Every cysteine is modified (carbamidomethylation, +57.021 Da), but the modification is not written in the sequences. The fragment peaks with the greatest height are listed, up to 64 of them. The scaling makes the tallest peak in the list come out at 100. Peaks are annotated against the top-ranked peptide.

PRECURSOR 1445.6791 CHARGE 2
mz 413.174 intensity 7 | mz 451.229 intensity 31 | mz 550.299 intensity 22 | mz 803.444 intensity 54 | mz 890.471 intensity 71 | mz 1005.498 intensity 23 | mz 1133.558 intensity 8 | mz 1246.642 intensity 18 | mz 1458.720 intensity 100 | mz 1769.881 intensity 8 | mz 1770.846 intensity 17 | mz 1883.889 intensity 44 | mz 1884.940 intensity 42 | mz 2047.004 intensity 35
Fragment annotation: 1458.72 [y(13)+]; 890.47 [y(8)+]; 803.44 [y(7)+]; 451.23 [y(3)+]; 1005.50 [y(9)+]; 550.30 [y(4)+]; 1246.64 [y(11)+]; 1769.88 [y(16)+]; 1133.56 [y(10)+]; 413.17 [b(5)-H2O+]
Proposed sequence: ANSASANDLYNN(-17.03)LTPDLQDSPGVVFER (0.25); else ANSASANDLYN(-17.03)NLTPDLQDSPGVVFER (0.10); else something unlisted (0.65)
These differ only in where the modification sits.
Precursor neutral mass: 2889.344 Da

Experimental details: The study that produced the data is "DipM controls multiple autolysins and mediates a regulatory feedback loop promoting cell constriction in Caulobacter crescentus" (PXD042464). Species of origin: Caulobacter vibrioides. Experimental condition: strain: NA1000 derivative; material: cells; extract: anti-FLAG co-immunoprecipitation after formaldehyde crosslinking. Proteolytic enzyme: trypsin. Acquired on Q Exactive Plus with HCD.